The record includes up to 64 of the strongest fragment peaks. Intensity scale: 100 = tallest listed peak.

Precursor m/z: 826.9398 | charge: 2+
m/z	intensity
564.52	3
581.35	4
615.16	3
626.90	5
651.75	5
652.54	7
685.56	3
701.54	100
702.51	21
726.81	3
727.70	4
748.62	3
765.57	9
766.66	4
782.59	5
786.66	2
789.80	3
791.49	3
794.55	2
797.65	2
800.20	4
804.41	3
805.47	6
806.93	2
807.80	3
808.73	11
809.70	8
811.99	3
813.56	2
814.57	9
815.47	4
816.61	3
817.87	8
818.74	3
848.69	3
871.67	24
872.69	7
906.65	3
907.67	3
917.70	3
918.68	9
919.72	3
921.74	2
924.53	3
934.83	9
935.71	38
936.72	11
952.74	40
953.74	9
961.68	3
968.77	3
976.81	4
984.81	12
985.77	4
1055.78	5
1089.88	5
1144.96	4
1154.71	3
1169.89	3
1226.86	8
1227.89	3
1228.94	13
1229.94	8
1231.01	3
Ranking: {"AQNLGNALGIPENSVR": "99%"}
Modified residues: none
Elemental formula: C69H117N23O24
Error: +0.5 ppm
Explained intensity: 66%
Cleavages seen: 7 of 15
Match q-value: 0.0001
Measured neutral mass: 1651.865 Da
Residues whose order the peaks leave open: A1-L4, P11-R16
Peaks accounted for: 701.54 y6, 952.74 b10, 935.71 b10-NH3, 871.67 y8, 702.51 y6 13C, 984.81 y9, 936.72 b10-NH3 13C, 953.74 b10 13C, 765.57 b8-NH3, 814.57 y7, 934.83 b10-H2O, 1226.86 y12, 872.69 y8 13C, 652.54 b7-NH3, 782.59 b8, 1055.78 y10, 815.47 y7 13C, 985.77 y9 13C, 766.66 b8-NH3 13C, 1169.89 y11, 1227.89 y12 13C

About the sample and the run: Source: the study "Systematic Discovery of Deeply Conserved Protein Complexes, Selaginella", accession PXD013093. In terms of species, the sample is from Selaginella moellendorffii. Sample conditions: run type: fraction series; material: green tissue; extract: native protein extract, size exclusion chromatography; fraction: SEC fraction 20. Protease for the digest: trypsin. MS instrument: Orbitrap Fusion Lumos. Expect fragment mass errors of up to 0.5 m/z.